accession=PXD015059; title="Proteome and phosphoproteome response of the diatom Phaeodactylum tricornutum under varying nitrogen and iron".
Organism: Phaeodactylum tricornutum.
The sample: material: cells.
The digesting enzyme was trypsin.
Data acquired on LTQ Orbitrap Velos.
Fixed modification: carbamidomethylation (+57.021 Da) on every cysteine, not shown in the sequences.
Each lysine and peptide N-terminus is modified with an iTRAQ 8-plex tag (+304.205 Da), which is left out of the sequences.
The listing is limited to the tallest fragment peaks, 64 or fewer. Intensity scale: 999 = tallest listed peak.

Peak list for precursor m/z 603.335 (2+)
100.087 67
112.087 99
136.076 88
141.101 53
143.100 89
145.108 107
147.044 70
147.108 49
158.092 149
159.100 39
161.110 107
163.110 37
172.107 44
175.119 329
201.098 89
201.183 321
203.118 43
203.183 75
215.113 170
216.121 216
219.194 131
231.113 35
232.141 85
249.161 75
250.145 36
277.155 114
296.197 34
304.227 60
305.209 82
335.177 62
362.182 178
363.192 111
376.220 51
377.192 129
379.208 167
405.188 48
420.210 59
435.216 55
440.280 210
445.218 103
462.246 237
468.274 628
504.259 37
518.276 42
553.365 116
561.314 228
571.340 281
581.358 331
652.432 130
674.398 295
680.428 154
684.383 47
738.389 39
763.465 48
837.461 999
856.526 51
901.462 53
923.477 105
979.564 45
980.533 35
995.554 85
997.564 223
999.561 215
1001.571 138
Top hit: YIVM(ox)FGR
Assignment confidence: 99%
Lower-ranked matches: -
Molecular formula: C49[13C]7H88N13[15N]O13S
Matched intensity: 46%
Bond coverage: 6 of 6
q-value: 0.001
Protein: Iron starvation induced protein (ISIP1, B7GA90)
Residues: 328-334
Measured neutral mass: 1204.655 Da
Peak assignments: 112.087 immonium R-NH3; 136.076 immonium Y; 158.092 y1-NH3; 175.119 y1; 215.113 y2-NH3; 232.141 y2; 362.182 y3-NH3; 379.208 y3; 440.280 a1; 462.246 y4-CH4SO; 468.274 b1; 553.365 a2; 561.314 y5-CH4SO; 571.340 parent-CH4SO++; 581.358 b2; 652.432 a3; 674.398 y6-CH4SO; 680.428 b3; 738.389 y6; 763.465 b4-CH4SO